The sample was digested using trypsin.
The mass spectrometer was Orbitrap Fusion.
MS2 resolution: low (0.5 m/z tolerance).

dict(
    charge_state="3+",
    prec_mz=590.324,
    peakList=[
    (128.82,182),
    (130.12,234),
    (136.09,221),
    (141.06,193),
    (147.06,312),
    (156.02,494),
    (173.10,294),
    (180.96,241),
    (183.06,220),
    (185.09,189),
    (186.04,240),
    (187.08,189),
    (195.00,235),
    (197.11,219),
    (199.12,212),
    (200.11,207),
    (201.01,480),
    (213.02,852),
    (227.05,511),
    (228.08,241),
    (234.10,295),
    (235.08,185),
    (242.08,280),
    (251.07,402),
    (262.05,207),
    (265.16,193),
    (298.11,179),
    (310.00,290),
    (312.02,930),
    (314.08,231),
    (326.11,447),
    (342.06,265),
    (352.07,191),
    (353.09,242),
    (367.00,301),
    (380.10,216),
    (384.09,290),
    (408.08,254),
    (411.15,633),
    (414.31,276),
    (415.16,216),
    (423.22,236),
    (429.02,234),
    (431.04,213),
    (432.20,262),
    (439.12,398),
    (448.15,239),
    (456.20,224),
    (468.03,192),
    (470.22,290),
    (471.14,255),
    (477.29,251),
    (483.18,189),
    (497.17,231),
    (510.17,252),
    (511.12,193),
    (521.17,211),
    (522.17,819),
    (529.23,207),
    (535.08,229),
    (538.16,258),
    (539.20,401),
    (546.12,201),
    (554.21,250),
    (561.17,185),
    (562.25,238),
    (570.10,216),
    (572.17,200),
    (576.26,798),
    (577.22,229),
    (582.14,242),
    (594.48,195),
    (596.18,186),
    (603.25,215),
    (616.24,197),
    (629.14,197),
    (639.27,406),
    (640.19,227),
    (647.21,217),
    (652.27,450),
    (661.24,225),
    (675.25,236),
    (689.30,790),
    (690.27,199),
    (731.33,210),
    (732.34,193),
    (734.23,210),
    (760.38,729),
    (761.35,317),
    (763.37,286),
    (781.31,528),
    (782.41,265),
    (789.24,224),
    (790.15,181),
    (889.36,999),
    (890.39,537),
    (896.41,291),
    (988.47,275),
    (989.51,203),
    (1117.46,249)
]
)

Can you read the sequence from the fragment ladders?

Precursor m/z 590.324 at 3+ works out to 1767.950 Da neutral mass.

The y ladder begins at 19.018 (water plus a proton) and is read from the C-terminus:
y1 156.02: +137.00 = H
y2 213.02: +57.00 = G
y3 312.02: +99.00 = V
y4 411.15: +99.13 = V
y5 539.20: +128.05 = K/Q
y6 652.27: +113.07 = L/I
y7 781.31: +129.04 = E
Gap from the last y ion to MH+: 987.65 = an unresolved gap

For the b series, read from the N-terminus and start from a proton (1.007):
b2 251.07: +250.06 = maybe H + L/I, or S + Y; order not shown
b 576.26: +325.19 = an unresolved gap
b 689.30: +113.04 = L/I
b 760.38: +71.08 = A
b 889.36: +128.98 = E
b 988.47: +99.11 = V
b 1117.46: +128.99 = E

So far the sequence reads [250.06 Da][325.19 Da]LAEVEL(K/Q)VVGH, with masses in place of the unread parts. Any L could be I.

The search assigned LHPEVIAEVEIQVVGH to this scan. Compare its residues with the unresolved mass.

LH accounts for the 250.06 gap (calc. 250.143).
PEV accounts for the 325.19 gap (calc. 325.164).
Total: 1767.952 Da calculated, 1767.950 Da from the precursor.

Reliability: high, 99%
Fragment assignments:
mz,ion
156.02,y(1)
195.00,y(2)-H2O
213.02,y(2)
251.07,b(2)
312.02,y(3)
411.15,y(4)
521.17,y(5)-H2O
522.17,y(5)-NH3
539.20,y(5)
576.26,b(5)
577.22,b(5) isotope
652.27,y(6)
689.30,b(6)
690.27,b(6) isotope
760.38,b(7)
761.35,b(7) isotope
763.37,y(7)-H2O
781.31,y(7)
782.41,y(7) isotope
889.36,b(8)
890.39,b(8) isotope
988.47,b(9)
989.51,b(9) isotope
1117.46,b(10)